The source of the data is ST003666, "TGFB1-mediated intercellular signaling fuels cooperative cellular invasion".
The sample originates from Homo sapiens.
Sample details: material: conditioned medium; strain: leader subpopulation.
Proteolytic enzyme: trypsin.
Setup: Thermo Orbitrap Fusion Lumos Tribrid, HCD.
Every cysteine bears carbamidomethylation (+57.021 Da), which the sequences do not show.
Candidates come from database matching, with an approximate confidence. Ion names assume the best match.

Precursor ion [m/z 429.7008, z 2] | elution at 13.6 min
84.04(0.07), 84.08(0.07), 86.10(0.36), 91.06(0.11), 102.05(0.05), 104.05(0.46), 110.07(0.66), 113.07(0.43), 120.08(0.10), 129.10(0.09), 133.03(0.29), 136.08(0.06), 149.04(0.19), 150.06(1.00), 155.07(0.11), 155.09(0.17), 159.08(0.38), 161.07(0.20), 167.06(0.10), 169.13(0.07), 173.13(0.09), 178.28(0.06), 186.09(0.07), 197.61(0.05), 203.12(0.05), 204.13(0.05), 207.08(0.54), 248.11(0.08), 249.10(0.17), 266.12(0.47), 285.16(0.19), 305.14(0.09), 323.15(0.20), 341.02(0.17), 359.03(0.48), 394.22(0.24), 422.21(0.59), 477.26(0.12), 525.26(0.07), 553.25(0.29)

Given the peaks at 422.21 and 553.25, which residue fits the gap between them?
A gap of 131.04 fits methionine (M), residue mass 131.04.

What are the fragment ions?
ion	m/z
y1	150.06
y2	207.08
b2	266.12
b3	323.15
b4	422.21
b5	553.25
b2-18	248.11
b2-17	249.10
b3-18	305.14
a4	394.22
a5	525.26
internal-QG	186.09
internal-QGV	285.16
imm(Q-17)	84.04
imm(M)	104.05
imm(H)	110.07

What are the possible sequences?
HQGVMVGM
Confidence: near certain, 99%
Other possibilities: -